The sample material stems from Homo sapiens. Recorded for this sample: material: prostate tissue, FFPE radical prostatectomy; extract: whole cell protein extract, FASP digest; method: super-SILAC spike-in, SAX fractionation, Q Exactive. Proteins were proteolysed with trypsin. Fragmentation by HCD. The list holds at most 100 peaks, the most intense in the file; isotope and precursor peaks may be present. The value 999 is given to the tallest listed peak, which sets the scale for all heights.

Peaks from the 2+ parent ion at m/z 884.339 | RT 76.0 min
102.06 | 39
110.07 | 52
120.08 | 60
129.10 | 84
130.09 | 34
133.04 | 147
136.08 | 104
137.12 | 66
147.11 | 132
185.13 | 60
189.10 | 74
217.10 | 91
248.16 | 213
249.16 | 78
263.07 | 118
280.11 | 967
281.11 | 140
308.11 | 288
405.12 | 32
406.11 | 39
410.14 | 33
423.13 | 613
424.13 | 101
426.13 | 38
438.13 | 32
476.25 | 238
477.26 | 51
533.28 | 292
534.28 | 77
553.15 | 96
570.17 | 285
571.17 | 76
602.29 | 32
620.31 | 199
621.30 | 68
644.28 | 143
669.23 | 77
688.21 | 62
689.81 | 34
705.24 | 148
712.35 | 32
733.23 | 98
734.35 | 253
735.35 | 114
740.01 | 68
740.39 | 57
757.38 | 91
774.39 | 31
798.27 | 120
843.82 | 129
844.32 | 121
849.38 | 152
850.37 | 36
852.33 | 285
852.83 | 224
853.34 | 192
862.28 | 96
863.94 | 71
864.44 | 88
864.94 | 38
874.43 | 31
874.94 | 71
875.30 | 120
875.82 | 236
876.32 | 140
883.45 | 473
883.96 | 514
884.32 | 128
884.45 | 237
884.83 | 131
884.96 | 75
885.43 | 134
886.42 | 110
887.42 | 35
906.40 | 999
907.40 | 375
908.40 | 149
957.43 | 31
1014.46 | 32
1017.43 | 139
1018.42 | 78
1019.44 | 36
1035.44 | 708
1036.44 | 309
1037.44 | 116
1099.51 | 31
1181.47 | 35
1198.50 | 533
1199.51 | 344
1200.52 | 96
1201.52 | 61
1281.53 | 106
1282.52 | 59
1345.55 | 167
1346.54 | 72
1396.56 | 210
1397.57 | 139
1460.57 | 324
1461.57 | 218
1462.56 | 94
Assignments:
- y(9), 906.40
- a(2), 280.11
- y(10), 1035.44
- b(3), 423.13
- y(11), 1198.50
- y(9) M+1, 907.40
- y(11) M+1, 1199.51
- y(13), 1460.57
- y(10) M+1, 1036.44
- y(5), 533.28
- b(2), 308.11
- parent-64(2+), 852.33
- b(4), 570.17
- y(7), 734.35
- y(4), 476.25
- parent-17(2+), 875.82
- parent-64(2+) M+1, 852.83
- y(13) M+1, 1461.57
- y(2), 248.16
- y(13)-64, 1396.56
- y(6), 620.31
- parent-64(2+) M+2, 853.34
- y(12), 1345.55
- y(8), 849.38
- y(9) M+2, 908.40
- a(5), 705.24
- a(1), 133.04
- parent-17(2+) M+1, 876.32
- a(2) M+1, 281.11
- y(13)-64 M+1, 1397.57
- y(10)-18, 1017.43
- y(1), 147.11
- b(6)-64, 798.27
- internal DM(+15.99), 263.07
- y(10) M+2, 1037.44
- y(7) M+1, 735.35
- imm(Y), 136.08
- b(3) M+1, 424.13
- b(5), 733.23
- y(11) M+2, 1200.52
- b(6), 862.28
- y(13) M+2, 1462.56
- y(1)-18, 129.10
- y(10)-17, 1018.42
- b(5)-64, 669.23
- y(5) M+1, 534.28
- b(4) M+1, 571.17
- y(12) M+1, 1346.54
- y(11) M+3, 1201.52
- imm(F), 120.08
- y(4) M+1, 477.26
- imm(E), 102.06
- internal DM(+15.99)Y, 426.13
- y(1)-17, 130.09
- internal FDM(+15.99), 410.14
- b(3)-18, 405.12
Peptide call: C(+57.02)FDM(+15.99)YEGDNSGPMTK
Probability: 99%
Modifications: carbamidomethylation on C1 and oxidation on M4
Explained intensity: 74%
Backbone bonds with an ion: 12 of 14
Protein: Protein FAM3B (FAM3B, P58499)
Residues: 126-140
Protein's organism: Homo sapiens
Measured neutral mass: 1766.663 Da
Order taken from the database: C1-F2, P12-M13